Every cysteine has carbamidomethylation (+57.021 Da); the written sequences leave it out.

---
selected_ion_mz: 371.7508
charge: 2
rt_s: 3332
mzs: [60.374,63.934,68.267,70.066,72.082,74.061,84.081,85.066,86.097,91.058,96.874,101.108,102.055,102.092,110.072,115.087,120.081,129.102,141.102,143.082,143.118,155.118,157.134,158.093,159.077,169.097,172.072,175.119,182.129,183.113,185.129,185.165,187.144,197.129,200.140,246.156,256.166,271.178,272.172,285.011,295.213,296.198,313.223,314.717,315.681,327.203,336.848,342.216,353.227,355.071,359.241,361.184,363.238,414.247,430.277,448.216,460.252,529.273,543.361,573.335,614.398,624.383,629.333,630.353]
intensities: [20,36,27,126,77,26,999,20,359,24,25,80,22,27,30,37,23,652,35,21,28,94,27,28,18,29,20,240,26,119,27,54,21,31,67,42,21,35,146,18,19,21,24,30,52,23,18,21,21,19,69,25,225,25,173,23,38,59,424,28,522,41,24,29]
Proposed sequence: KALAALR [high, 99%]
Mods: none; Molecular formula: C33H63N11O8; Calculated monoisotopic mass: 741.4861 Da; Precursor mass error: +1.3 ppm; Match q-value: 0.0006; Measured neutral mass: 741.487 Da
Explained peaks: y1 = 175.119; y3 = 359.241; y4 = 430.277; y5 = 543.361; y6 = 614.398; b2 = 200.140; b3 = 313.223; y1-NH3 = 158.093; y2-NH3 = 271.178; y3-NH3 = 342.216; b2-H2O = 182.129; b2-NH3 = 183.113; b3-H2O = 295.213; b3-NH3 = 296.198; a1 = 101.108; parent-NH3 2+ = 363.238; internal AA-CO = 115.087; internal AA = 143.082; internal AL-CO = 157.134; internal AL = 185.129; internal ALA = 256.166; internal ALAA = 327.203; immonium K-NH3 = 84.081; immonium L/I = 86.097

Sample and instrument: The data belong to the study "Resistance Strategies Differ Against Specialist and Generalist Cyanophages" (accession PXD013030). The sample: organism: Synechococcus; treatment: cyanophage infection. Proteolysis was carried out with trypsin. Instrument: Q Exactive, HCD.